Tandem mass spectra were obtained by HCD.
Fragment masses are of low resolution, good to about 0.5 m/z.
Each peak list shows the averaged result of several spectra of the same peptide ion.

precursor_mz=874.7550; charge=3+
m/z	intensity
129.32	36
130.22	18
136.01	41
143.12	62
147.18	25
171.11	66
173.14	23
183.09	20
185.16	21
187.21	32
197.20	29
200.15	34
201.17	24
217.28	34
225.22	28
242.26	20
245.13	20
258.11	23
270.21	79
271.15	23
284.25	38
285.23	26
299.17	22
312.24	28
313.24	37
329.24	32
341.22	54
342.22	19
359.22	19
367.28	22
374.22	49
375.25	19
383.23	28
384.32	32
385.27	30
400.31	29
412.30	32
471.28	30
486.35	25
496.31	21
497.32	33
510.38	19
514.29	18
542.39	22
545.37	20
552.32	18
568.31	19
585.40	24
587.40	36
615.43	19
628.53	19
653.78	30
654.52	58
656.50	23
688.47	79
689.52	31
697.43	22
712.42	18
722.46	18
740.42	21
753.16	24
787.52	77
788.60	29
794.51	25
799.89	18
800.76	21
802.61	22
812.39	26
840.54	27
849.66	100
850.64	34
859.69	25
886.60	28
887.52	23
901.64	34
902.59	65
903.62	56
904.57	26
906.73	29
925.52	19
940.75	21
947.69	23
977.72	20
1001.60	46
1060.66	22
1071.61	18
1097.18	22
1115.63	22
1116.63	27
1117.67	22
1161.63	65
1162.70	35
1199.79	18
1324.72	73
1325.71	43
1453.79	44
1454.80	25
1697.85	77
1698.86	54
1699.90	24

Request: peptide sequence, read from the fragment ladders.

Precursor neutral mass is 2621.243 Da (m/z 874.7550, charge state 3+).

y series, reading in from the C-terminus, initial value water plus a proton (19.018):
y1 147.18: +128.16 = K/Q
y2 284.25: +137.07 = H
y3 385.27: +101.02 = T
y4 486.35: +101.08 = T
y5 587.40: +101.05 = T
y6 688.47: +101.07 = T
y7 787.52: +99.05 = V
y8 886.60: +99.08 = V
y9 1001.60: +115.00 = D
y ion 1161.63: +160.03 = a gap that fits C + G (order open)
y ion 1324.72: +163.09 = Y
y ion 1453.79: +129.07 = E
y ion 1697.85: +244.06 = a gap that fits D + E, or F + P, or L/I + M, or M(+15.99) + P (order open)
What remains between the final y ion and the whole peptide (MH+)? 924.40 = a stretch that the mass alone does not identify

Take a proton (1.007) as the start and read the b series from the N-terminus:
b2 171.11: +170.10 = a gap that fits A + V, or G + L/I (order open)
b3 270.21: +99.10 = V
b4 341.22: +71.01 = A
b5 412.30: +71.08 = A
b ion 740.42: +328.12 = a stretch that the mass alone does not identify
b ion 925.52: +185.10 = a gap that fits A + N, or G + K/Q (order open)

So far the sequence reads {170.10}VAA{328.12}{185.10}{244.06}EY{160.03}DVVTTTTH(K/Q), with masses in place of the unread parts.

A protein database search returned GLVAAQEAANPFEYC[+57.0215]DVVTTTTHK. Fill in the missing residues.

The gap of 170.10 is GL, calculated 170.106.
The gap of 328.12 is QEA, calculated 328.138.
The gap of 185.10 is AN, calculated 185.080.
The gap of 244.06 is PF, calculated 244.121.
The gap of 160.03 is C[+57.0215], calculated 160.031.
Whole peptide: calculated 2621.243 Da, measured 2621.243.

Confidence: near certain
Peaks accounted for: imm Y (136.01), a2 (143.12), y1 (147.18), b2 (171.11), a3 (242.26), b3 (270.21), y2 (284.25), b4 (341.22), y3-18 (367.28), y3 (385.27), b5 (412.30), y4 (486.35), b12^2 (585.40), y5 (587.40), y16^3 (628.53), y6 (688.47), y6 13C (689.52), b8-18 or b14-18^2 (722.46), b8 (740.42), y7 (787.52), y7 13C (788.60), b9-17 (794.51), b15-18^2 (802.61), y14-18^2 (840.54), y14^2 (849.66), y8 (886.60), y15^2 (906.73), b10 (925.52), y17^2 (977.72), y9 (1001.60), y19-18^2 (1097.18), y10 (1161.63), y10 13C (1162.70), y11 (1324.72), y11 13C (1325.71), y12 (1453.79), y12 13C (1454.80), y14 (1697.85), y14 13C (1698.86)